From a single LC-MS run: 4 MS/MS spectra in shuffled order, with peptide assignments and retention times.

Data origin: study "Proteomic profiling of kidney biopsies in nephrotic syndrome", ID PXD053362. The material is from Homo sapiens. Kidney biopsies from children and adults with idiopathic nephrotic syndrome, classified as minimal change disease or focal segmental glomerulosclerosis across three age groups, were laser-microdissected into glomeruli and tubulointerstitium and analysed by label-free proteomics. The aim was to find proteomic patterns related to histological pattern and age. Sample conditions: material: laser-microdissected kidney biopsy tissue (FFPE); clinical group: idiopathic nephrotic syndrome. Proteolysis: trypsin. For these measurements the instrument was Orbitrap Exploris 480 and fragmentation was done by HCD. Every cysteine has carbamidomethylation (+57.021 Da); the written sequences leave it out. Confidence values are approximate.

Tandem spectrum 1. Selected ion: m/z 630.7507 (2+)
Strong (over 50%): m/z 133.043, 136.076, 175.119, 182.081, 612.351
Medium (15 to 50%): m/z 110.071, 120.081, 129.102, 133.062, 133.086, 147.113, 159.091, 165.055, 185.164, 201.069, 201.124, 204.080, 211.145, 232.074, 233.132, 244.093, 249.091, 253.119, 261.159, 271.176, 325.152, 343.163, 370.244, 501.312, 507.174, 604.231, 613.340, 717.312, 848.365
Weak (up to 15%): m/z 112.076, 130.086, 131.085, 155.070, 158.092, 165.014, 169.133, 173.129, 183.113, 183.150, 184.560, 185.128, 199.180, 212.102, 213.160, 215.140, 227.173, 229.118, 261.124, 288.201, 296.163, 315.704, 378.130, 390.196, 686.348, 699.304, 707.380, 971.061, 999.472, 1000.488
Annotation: 182.081 is y1; 253.119 is y2; 249.091 is b2; 378.130 is b3; 507.174 is b4; 604.231 is b5; 717.312 is b6; 848.365 is b7; 699.304 is b6-H2O; 133.043 is imm(C(cam)); 136.076 is imm(Y)
Top candidate: M[+15.9949]TEEPLMCAY
Confidence in the match: 0.99
RT (min): 61.1

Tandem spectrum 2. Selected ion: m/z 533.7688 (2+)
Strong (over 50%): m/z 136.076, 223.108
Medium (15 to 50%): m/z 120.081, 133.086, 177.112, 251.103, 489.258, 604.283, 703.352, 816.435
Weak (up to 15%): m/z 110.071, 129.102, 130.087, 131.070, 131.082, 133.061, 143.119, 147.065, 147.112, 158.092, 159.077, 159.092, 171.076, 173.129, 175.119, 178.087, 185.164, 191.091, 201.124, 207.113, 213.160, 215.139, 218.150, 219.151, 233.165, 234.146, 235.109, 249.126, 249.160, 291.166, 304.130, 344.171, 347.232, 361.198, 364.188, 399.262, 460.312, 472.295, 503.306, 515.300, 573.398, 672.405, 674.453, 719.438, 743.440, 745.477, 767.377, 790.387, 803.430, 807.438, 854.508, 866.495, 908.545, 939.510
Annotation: 175.119 is y1; 361.198 is y2; 489.258 is y3; 604.283 is y4; 703.352 is y5; 816.435 is y6; 251.103 is b2; 364.188 is b3; 158.092 is y1-NH3; 344.171 is y2-NH3; 223.108 is a2; 185.164 is int. LV-CO; 213.160 is int. LV; 136.076 is imm(Y); 159.092 is imm(W)
Top candidate: SYLVDQWR
Confidence in the match: 0.99
RT (min): 54.7

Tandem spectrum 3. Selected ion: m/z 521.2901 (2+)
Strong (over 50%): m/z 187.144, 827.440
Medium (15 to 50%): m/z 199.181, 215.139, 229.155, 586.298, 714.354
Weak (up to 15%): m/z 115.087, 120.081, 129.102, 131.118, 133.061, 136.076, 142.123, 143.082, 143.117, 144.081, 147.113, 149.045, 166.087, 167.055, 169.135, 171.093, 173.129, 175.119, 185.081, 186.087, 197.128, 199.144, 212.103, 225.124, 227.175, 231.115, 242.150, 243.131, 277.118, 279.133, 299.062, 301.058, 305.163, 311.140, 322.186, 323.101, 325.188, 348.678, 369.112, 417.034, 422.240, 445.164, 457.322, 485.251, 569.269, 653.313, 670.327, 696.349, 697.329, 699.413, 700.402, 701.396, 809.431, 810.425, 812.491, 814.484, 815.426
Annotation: 175.119 is y1; 322.186 is y2; 485.251 is y3; 586.298 is y4; 714.354 is y5; 827.440 is y6; 215.139 is b2; 305.163 is y2-NH3; 569.269 is y4-NH3; 696.349 is y5-H2O; 697.329 is y5-NH3; 348.678 is y5-H2O 2+; 809.431 is y6-H2O; 197.128 is b2-H2O; 187.144 is a2; 199.181 is int. IL-CO; 227.175 is int. IL; 242.150 is int. LQ; 311.140 is int. YF; 120.081 is imm(F); 136.076 is imm(Y)
Top candidate: TILQTYFR
Confidence in the match: 0.99
RT (min): 61.0

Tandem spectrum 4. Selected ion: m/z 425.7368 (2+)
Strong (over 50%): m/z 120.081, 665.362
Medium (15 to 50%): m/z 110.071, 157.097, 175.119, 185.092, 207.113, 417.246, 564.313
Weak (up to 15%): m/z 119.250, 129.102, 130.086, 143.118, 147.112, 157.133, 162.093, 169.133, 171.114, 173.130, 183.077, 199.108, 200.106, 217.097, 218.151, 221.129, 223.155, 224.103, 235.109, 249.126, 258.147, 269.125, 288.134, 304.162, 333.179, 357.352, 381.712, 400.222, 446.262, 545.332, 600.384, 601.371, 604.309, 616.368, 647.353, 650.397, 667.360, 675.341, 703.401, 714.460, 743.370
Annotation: 147.112 is y1; 218.151 is y2; 333.179 is y3; 446.262 is y4; 545.332 is y5; 616.368 is y6; 703.401 is y7; 235.109 is b2; 129.102 is y1-H2O; 130.086 is y1-NH3; 217.097 is b2-H2O; 288.134 is b3-H2O; 207.113 is a2; 258.147 is int. SAV; 120.081 is imm(F)
Top candidate: FSAVIDAK
Confidence in the match: 0.99
RT (min): 37.0